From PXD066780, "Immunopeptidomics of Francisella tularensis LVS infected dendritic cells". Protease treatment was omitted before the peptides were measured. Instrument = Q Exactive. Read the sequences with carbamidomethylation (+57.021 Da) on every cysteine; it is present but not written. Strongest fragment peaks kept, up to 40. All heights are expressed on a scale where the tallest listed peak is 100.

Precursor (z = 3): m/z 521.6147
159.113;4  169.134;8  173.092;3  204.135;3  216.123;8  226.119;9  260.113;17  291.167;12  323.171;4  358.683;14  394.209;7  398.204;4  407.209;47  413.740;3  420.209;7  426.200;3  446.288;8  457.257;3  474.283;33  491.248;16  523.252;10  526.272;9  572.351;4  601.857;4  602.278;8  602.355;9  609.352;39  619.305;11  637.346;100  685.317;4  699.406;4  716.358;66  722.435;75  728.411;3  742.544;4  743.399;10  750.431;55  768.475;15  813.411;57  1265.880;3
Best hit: RFAVYLPPQAESGK
Est. probability: 0.99
Modifications: none | Monoisotopic mass: 1561.8253 Da | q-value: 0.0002 | Measured neutral mass: 1561.822 Da | Stretches of unproven order: R1-V4, G13-K14
Interpreted peaks: 204.14 y2, 226.12 internal PQ, 291.17 y3, 323.17 internal PPQ, 358.68 y7++, 394.21 internal PPQA, 398.20 y8-H2O++, 407.21 y8++, 420.21 y4, 426.20 internal PQAE, 446.29 a4, 457.26 b4-NH3, 474.28 b4, 491.25 y5, 523.25 internal PPQAE, 602.28 y6-NH3, 609.35 a5, 619.31 y6, 637.35 b5, 716.36 y7, 722.44 a6, 750.43 b6, 813.41 y8